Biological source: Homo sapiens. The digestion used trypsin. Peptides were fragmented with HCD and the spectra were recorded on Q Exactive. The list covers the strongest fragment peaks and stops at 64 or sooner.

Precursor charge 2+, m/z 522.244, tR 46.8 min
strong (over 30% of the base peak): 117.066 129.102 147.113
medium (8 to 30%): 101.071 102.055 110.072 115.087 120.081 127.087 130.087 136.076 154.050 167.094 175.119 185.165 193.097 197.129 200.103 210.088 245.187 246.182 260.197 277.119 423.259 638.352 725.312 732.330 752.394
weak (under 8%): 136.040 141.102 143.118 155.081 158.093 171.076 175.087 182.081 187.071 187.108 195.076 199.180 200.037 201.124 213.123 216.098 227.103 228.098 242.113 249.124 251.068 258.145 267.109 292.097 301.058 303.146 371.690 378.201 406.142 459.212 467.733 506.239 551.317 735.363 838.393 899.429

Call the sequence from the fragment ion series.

Precursor record: m/z 522.244 | charge 2+ | neutral mass 1042.473 Da.

Here is the y series, read from the C-terminus and starting from water plus a proton (19.018):
y1 147.113: +128.095 = K
y2 260.197: +113.084 = L/I
y3 423.259: +163.062 = Y
y4 551.317: +128.058 = Q
y5 638.352: +87.035 = S
y6 752.394: +114.042 = N
y7 899.429: +147.035 = M(+15.99)
Last y -> MH+ (whole peptide): 144.05 = S with the terminal +57.02

b series | from N-terminus | start H+ (1.007):
b2 292.097: +291.090 = tentatively C(+57.02) + M, order unknown
b3 406.142: +114.045 = N

Matched to [Carbamidomethyl]-SM[Oxidation]NSQYLK, 1042.475 Da calc. These steps cannot tell L from I.

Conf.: 0.85
Annotation:
101.071,imm. Q
117.066,a1
129.102,y1-H2O
130.087,y1-NH3
136.076,imm. Y
147.113,y1
228.098,b2-CH4SO
260.197,y2
292.097,b2
406.142,b3
423.259,y3
551.317,y4
638.352,y5
735.363,y6-NH3
752.394,y6
899.429,y7